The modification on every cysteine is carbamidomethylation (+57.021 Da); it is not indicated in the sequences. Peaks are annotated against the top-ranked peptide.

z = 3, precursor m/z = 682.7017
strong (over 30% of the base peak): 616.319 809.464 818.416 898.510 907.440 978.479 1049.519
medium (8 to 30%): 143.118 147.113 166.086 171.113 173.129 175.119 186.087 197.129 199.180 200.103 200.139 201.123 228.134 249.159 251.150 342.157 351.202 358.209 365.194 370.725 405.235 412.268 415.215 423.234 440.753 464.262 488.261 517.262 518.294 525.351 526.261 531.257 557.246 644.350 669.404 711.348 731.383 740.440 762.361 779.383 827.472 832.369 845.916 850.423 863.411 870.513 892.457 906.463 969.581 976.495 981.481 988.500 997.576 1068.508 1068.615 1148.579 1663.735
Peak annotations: y1 at 147.113 | y3 at 351.202 | y4 at 488.261 | y6 at 616.319 | y7 at 779.383 | y8 at 850.423 | y9 at 907.440 | y10 at 978.479 | y11 at 1049.519 | y12 at 1148.579 | b4 at 412.268 | b5 at 525.351 | b7 at 669.404 | b8 at 740.440 | b8++ at 370.725 | b9 at 827.472 | b10 at 898.510 | b11 at 997.576 | b12 at 1068.615 | y7-NH3 at 762.361 | b9-H2O at 809.464 | b9-H2O++ at 405.235 | b10-H2O++ at 440.753 | a10 at 870.513 | a11 at 969.581 | internal-AV-CO at 143.118 | internal-AV at 171.113 | internal-LS-CO at 173.129 | internal-AAG at 200.103 | internal-LS at 201.123 | internal-HGF at 342.157
Peptide matches: {"RLAALSGASAVAAGAYGAHGFK": 0.99}
PTMs: none
Error: +1.3 ppm
Share of listed intensity explained: 62%
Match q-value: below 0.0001
Protein: Transmembrane protein 256 (tmem256, A0A8P4FV74)
Position in protein: 9-30
Species: Dicentrarchus labrax
Observed mass: 2045.083 Da
Order not shown by the fragments: R1-A4, S6-G7, G17-A18, G20-F21

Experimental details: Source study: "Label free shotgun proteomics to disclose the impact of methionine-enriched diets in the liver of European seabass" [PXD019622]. The sample was sourced from Dicentrarchus labrax. Sample details: material: liver; time: 85 days of feeding. Cleaved with trypsin. Instrument used: Q Exactive.